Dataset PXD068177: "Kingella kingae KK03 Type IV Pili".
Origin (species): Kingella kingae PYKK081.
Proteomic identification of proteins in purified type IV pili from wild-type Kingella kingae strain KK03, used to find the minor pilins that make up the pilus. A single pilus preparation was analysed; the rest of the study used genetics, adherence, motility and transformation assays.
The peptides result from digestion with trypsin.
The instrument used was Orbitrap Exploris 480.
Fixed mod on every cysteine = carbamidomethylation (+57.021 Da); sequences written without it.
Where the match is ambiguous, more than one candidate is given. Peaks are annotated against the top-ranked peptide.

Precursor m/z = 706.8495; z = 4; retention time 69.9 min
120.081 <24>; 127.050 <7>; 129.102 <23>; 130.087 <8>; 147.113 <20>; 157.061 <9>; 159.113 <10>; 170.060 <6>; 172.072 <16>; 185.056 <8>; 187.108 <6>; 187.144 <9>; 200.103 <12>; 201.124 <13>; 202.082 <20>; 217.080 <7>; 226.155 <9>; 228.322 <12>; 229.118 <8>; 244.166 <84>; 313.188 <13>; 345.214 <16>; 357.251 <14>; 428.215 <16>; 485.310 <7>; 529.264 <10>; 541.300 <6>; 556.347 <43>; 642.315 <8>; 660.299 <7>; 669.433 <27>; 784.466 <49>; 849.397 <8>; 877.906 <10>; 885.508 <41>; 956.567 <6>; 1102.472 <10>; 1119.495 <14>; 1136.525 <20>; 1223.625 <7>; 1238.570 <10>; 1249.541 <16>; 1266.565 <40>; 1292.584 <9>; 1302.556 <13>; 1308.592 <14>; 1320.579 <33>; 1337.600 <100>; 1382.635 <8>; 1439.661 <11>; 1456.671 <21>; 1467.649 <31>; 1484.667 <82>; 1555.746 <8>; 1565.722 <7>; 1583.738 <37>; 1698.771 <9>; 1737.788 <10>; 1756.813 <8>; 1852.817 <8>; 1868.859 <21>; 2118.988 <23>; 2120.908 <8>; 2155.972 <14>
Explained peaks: 1337.600 b_13, 244.166 y_2, 1484.667 b_14, 784.466 y_7, 556.347 y_5, 885.508 y_8, 1266.565 b_12, 1583.738 b_15, 1320.579 b_13-NH3, 1467.649 b_14-NH3, 669.433 y_6, 120.081 imm(F), 129.102 y_1-H2O, 1456.671 a_14, 1868.859 b_18, 202.082 b_2, 147.113 y_1, 428.215 int DIAQ, 1249.541 b_12-NH3, 172.072 int NG, 1119.495 b_11, 2155.972 b_21, 357.251 y_3, 201.124 int DI-CO, 313.188 int IAQ, 200.103 int AQ, 1102.472 b_11-NH3, 1737.788 b_17-NH3, 1238.570 a_12, 877.906 b_17(2+), 226.155 y_2-H2O, 229.118 int DI, 849.397 b_16(2+), 1555.746 a_15, 130.087 y_1-NH3, 185.056 b_2-NH3, 217.080 int TD, 485.310 y_4, 1565.722 b_15-H2O, 1223.625 y_12-H2O, 660.299 b_13-H2O(2+)
Rank 1: SNGNTSGHIHNFAFVNGNATDIAQIPK
ID confidence: 0.99
Runners-up: n/a
PTMs: none
Molecular formula: C122H186N38O40
Calculated monoisotopic mass: 2823.3689 Da
Precursor error: +0.0 ppm
Cleavages seen: 17 of 26
Organism: Kingella kingae
Measured neutral mass: 2823.369 Da
Order not fixed by the main ion series: S1-N2, G3-N11